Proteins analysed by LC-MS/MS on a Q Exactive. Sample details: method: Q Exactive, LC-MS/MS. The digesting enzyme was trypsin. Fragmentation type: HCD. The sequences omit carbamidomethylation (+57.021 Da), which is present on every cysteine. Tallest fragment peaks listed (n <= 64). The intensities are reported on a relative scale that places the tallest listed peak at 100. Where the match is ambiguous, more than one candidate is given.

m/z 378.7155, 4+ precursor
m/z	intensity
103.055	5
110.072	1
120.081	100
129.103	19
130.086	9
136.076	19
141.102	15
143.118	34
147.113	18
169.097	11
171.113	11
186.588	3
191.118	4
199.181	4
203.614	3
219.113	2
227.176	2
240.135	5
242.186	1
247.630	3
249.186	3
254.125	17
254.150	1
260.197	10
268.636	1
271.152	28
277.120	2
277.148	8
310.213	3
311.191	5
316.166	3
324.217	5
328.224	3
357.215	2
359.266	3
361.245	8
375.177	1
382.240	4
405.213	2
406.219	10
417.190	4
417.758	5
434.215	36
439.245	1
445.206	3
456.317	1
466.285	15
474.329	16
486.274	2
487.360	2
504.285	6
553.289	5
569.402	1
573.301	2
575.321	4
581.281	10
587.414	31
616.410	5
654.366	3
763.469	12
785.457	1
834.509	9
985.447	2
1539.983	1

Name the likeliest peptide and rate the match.
NRYFPAFEKVLK
Confidence: 0.99

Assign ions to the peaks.
y1 = 147.113, y2 = 260.197, y3 = 359.266, y4 = 487.360, y6 = 763.469, y6++ = 382.240, y7 = 834.509, y7++ = 417.758, y8++ = 466.285, y8+++ = 311.191, b2 = 271.152, b3 = 434.215, b4 = 581.281, y1-H2O = 129.103, y1-NH3 = 130.086, y2-H2O = 242.186, b2-NH3 = 254.125, b3-NH3 = 417.190, a3 = 406.219, a4 = 553.289, PA-CO internal = 141.102, PA internal = 169.097, AF-CO internal = 191.118, AF internal = 219.113, FE internal = 277.120, FPA internal = 316.166, EKV internal = 357.215, FEK internal = 405.213, PAFE internal = 445.206, FEKV internal = 504.285, PAFEK internal = 573.301, Imm-F = 120.081, Imm-Y = 136.076

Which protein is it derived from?
Glutathione S-transferase A1 (GSTA1, P08263), residues 130 to 141 (shared; other genes: 2).

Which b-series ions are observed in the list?
b2, b3 and b4.

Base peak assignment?
The ion Imm-F gives the peak at m/z 120.081; it corresponds to the immonium ion of phenylalanine.